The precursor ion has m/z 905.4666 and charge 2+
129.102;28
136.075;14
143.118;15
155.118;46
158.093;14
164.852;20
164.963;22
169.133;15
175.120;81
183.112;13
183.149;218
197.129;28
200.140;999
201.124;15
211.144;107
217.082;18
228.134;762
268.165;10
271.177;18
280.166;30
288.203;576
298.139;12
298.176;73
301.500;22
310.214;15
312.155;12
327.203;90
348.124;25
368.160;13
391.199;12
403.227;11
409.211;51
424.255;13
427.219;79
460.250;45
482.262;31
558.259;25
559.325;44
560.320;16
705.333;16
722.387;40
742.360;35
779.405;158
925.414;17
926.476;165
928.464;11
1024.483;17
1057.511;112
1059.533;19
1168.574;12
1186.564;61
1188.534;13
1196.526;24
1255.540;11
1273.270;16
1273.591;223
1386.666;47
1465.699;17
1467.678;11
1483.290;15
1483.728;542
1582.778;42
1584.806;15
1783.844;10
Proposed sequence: [+57.0215]-GLVPLSEMFGYVGDLR
Match probability: 70%
Also possible: another sequence or form, 30%
Observed mass: 1808.919 Da
Assigned peaks: immonium Y at 136.08 | y1-17 at 158.09 | internal VP-28 at 169.13 | y1 at 175.12 | internal LS-18 at 183.11 | internal PL-28 at 183.15 | internal VP at 197.13 | a2 at 200.14 | internal LS at 201.12 | internal PL at 211.14 | internal SE at 217.08 | b2 at 228.13 | y2-17 at 271.18 | internal PLS-18 at 280.17 | y2 at 288.20 | internal PLS at 298.18 | internal LVP at 310.21 | b3 at 327.20 | internal SEM at 348.12 | internal FGY at 368.16 | y3 at 403.23 | b4 at 424.26 | internal PLSE at 427.22 | y4 at 460.25 | internal PLSEM at 558.26 | y5 at 559.33 | internal PLSEMF at 705.33 | y6 at 722.39 | y13^2 at 742.36 | y7 at 779.41 | y8 at 926.48 | y9 at 1057.51 | y10 at 1186.56 | y11 at 1273.59 | y12 at 1386.67 | y13-18 at 1465.70 | y13 at 1483.73 | y14 at 1582.78

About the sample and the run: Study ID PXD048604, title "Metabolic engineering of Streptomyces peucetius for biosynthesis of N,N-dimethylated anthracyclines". The sample derives from Streptomyces peucetius subsp. caesius. The protease here was trypsin. Instrument = Q Exactive HF; fragmentation = HCD.